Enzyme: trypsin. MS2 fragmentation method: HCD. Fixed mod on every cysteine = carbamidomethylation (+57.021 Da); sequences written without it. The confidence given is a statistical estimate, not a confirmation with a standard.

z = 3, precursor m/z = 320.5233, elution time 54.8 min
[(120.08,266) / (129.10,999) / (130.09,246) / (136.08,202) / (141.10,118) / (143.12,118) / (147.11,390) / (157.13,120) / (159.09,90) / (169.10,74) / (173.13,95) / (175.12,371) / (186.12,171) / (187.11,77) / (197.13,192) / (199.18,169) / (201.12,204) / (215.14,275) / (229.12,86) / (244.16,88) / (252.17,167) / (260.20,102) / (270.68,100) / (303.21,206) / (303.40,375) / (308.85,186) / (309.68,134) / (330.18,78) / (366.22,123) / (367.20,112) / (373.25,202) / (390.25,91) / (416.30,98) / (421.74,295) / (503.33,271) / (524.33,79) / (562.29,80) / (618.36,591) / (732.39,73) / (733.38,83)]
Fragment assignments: y1 +R = 175.12, y2 +K = 303.21, y3 +S = 390.25, y4 +L = 503.33, y4(2+) = 252.17, y5 +D = 618.36, y5(2+) = 309.68, y6 +D = 733.38, y6(2+) = 367.20, a2 = 199.18
Candidates, best first: {"LIDDLSKR": 0.90}
Modifications: none
Chemical formula: C41H74N12O14
Bond coverage: 6 of 7
Neutral mass: 958.548 Da